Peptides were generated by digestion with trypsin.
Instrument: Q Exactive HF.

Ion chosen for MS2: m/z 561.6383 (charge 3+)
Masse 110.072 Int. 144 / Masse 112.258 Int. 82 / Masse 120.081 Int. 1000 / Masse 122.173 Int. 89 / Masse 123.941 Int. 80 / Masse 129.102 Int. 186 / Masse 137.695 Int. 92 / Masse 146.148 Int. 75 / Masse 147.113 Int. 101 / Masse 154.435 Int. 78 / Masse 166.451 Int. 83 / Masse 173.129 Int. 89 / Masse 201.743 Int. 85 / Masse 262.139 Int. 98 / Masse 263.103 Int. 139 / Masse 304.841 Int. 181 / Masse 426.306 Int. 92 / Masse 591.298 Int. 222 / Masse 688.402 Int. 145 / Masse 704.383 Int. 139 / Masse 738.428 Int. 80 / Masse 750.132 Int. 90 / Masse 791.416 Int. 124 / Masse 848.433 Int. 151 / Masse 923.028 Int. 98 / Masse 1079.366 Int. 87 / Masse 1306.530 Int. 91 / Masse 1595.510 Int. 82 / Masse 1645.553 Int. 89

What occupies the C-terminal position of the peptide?
Lysine, symbol K.

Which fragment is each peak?
y1 +K = 147.113 | y2 +D = 262.139 | y5 +DTL = 591.298 | y6 +L = 704.383 | y7 +S = 791.416 | y8 +G = 848.433 | b4 = 426.306 | b6 +FD = 688.402 | y1-H2O = 129.102 | int. FD = 263.103 | immonium F = 120.081

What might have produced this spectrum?
1) KVVVFDFGSLDTLDK: 0.99

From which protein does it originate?
Petrobactin-binding protein YclQ (yclQ, P94421), residues 56 to 70.

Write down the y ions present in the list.
y1, y2, y5, y6, y7 and y8.

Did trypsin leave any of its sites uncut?
The enzyme failed to cut after K1, giving a count of 1.